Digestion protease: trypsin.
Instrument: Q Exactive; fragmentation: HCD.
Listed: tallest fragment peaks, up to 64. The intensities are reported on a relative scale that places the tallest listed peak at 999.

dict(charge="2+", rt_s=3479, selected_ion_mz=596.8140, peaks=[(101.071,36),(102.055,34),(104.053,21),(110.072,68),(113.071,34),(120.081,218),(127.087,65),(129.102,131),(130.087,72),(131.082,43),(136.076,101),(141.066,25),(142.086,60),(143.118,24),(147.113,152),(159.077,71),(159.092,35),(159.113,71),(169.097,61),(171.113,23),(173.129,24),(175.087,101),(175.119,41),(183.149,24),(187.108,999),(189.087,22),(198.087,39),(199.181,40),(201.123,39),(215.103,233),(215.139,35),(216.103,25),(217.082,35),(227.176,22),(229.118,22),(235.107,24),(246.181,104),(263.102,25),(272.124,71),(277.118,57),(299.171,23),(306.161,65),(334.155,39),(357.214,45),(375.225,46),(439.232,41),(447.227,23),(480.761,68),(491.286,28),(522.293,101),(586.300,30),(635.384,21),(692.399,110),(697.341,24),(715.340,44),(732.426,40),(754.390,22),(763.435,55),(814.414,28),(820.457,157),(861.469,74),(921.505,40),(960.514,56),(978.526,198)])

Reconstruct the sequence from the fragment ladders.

Precursor: m/z 596.8140; charge: 2+; neutral mass: 1191.613 Da.

The y series goes from the C-terminus, and its starting value is water plus a proton (19.018):
y1 147.113: +128.095 = K
y2 246.181: +99.068 = V
y3 375.225: +129.044 = E
y4 522.293: +147.068 = F
y6 692.399: +170.106 = a gap that could be A + V, or G + L/I
y7 763.435: +71.036 = A
y8 820.457: +57.022 = G
y9 921.505: +101.048 = T
y10 978.526: +57.021 = G
Subtract the last y ion from the whole peptide (MH+): 214.09 = a gap that could be D + V

b ladder, starting at 1.007 for a proton, read from the N-terminus:
b2 215.103: +214.096 = a gap that could be D + V
b3 272.124: +57.021 = G

These steps get as far as {214.096}GTGA{170.106}FEVK, leaving the gaps open.

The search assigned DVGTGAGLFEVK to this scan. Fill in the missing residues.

DV weighs 214.095, for the gap of 214.096.
GL weighs 170.106, for the gap of 170.106.
Whole peptide: calculated 1191.614 Da, measured 1191.613.

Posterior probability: 0.99
Annotated peaks: y1 = 147.11, y2 = 246.18, y3 = 375.23, y4 = 522.29, y6 = 692.40, y7 = 763.44, y8 = 820.46, y9 = 921.51, y10 = 978.53, b2 = 215.10, b3 = 272.12, y1-H2O = 129.10, y1-NH3 = 130.09, y3-H2O = 357.21, y10-H2O = 960.51, y10-H2O²⁺ = 480.76, a2 = 187.11, int. GT-CO = 131.08, int. GT-H2O = 141.07, int. GL-CO = 143.12, int. GT = 159.08, int. GL = 171.11, int. EV-CO = 201.12, int. EV = 229.12, int. FE = 277.12, int. GAGL = 299.17, int. GLFE = 447.23, imm. E = 102.06, imm. F = 120.08